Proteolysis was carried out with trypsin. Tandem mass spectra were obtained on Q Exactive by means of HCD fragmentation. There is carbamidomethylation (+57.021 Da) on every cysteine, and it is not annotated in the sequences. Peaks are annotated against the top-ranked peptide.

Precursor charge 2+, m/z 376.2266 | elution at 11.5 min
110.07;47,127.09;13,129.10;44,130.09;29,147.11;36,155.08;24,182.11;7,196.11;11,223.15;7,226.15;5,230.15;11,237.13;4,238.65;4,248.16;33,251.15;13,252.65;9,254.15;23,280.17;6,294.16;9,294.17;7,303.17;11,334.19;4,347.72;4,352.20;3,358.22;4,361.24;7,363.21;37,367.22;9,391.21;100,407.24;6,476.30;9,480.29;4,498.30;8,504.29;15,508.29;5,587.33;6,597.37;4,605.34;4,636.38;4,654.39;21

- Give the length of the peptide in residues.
  It has 7 residues.

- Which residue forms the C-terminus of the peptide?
  The residue is lysine (K).

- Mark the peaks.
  {"y1": 147.11, "y2": 248.16, "y3": 361.24, "y6++": 347.72, "b3": 294.16, "b4": 391.21, "b4++": 196.11, "b5": 504.29, "b5++": 252.65, "b6": 605.34, "b6++": 303.17, "y1-H2O": 129.10, "y1-NH3": 130.09, "y2-H2O": 230.15, "b6-H2O": 587.33, "b6-H2O++": 294.17, "a4": 363.21, "a5": 476.30, "parent-H2O++": 367.22, "internal-HV": 237.13, "internal-HVP": 334.19, "H immonium": 110.07}

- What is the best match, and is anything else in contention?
  GHVPITK
Probability correct: 0.90